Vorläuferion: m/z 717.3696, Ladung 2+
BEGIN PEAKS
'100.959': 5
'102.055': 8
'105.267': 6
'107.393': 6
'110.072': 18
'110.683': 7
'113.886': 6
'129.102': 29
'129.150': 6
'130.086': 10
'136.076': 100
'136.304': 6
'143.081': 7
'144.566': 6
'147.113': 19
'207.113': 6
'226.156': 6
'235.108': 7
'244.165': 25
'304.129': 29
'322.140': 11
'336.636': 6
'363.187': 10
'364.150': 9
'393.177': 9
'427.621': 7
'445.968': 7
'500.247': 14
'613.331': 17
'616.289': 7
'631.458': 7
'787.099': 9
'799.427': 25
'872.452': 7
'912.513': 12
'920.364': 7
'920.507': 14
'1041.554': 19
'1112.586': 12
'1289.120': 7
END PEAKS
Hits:
* GTYAELSVLHSEK (prob. 0.99)
Modifications: none; Calculated mass: 1432.7198 Da; Precursor mass error: +3.4 ppm; Explained intensity: 69%; Bonds covered: 8 of 12; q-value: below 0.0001; Protein match: Hemoglobin, beta embryonic 1.3 (LOC127357134, A0A1L6V015); Residues: 84-96; Taxon: Dicentrarchus labrax
Peak labels: {"147.113": "y1", "363.187": "y3", "500.247": "y4", "613.331": "y5", "799.427": "y7", "912.513": "y8", "1041.554": "y9", "1112.586": "y10", "322.140": "b3", "393.177": "b4", "129.102": "y1-H2O", "130.086": "y1-NH3", "304.129": "b3-H2O", "207.113": "internal YA-CO", "235.108": "internal YA", "364.150": "internal YAE", "102.055": "E immonium", "110.072": "H immonium", "136.076": "Y immonium"}

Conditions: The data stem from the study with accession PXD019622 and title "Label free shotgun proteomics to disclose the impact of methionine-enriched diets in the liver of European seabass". Organism: Dicentrarchus labrax. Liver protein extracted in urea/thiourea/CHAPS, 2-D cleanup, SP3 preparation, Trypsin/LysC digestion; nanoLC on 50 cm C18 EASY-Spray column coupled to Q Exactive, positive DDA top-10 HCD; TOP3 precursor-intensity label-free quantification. Recorded for this sample: material: liver; time: 85 days of feeding. enzyme=trypsin. What were the spectra measured on? Q Exactive.